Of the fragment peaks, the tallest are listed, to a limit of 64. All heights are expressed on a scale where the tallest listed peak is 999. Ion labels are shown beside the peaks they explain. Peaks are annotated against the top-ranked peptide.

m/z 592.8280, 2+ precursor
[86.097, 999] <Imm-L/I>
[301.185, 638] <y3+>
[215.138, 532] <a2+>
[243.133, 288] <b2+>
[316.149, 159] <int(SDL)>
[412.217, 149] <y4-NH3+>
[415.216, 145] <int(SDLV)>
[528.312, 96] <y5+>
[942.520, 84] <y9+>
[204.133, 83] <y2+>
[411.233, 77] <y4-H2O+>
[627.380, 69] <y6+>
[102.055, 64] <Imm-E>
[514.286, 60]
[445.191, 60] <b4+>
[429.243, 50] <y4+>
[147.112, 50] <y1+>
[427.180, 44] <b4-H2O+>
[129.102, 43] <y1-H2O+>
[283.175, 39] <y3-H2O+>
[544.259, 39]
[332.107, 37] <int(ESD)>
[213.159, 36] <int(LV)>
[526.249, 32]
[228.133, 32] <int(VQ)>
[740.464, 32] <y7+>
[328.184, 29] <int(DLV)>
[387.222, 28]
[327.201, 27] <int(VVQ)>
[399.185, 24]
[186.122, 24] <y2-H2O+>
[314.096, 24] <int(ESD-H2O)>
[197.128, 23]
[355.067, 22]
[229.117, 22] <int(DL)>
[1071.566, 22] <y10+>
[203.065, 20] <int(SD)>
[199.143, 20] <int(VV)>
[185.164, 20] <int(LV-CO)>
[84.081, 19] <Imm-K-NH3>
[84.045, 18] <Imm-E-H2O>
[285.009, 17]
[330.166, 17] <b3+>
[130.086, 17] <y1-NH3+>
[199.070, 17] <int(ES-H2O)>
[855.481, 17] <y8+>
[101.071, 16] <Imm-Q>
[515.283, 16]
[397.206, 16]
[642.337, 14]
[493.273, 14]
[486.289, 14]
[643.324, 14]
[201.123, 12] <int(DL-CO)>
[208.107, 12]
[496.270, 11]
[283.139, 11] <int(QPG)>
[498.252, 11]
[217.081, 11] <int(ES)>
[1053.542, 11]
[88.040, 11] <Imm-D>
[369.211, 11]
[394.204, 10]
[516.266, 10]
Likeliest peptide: IESDLVVQPGK (very high)
PTMs: none; Explained intensity: 91%; Bonds covered: 10 of 10; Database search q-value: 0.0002; Protein match: PilZ domain-containing protein (NITMOv2_2282, A0A0K2GCM3); Residues: 55-65; Taxon: Nitrospira moscoviensis; Residues whose order the peaks leave open: none

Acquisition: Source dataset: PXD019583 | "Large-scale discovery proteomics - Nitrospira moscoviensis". In terms of species, the sample is from Nitrospira moscoviensis. Sample conditions: run type: fraction series; strain: M-1; genome: NZ_CP011801.1; material: cells; medium: NOB mineral salts medium with nitrite; setting: membrane bioreactor, steady state; extract: soluble protein fraction, high pH reversed-phase fractionated; fraction: high pH fraction 2. The digestion used trypsin. Tandem mass spectra were obtained on Q Exactive.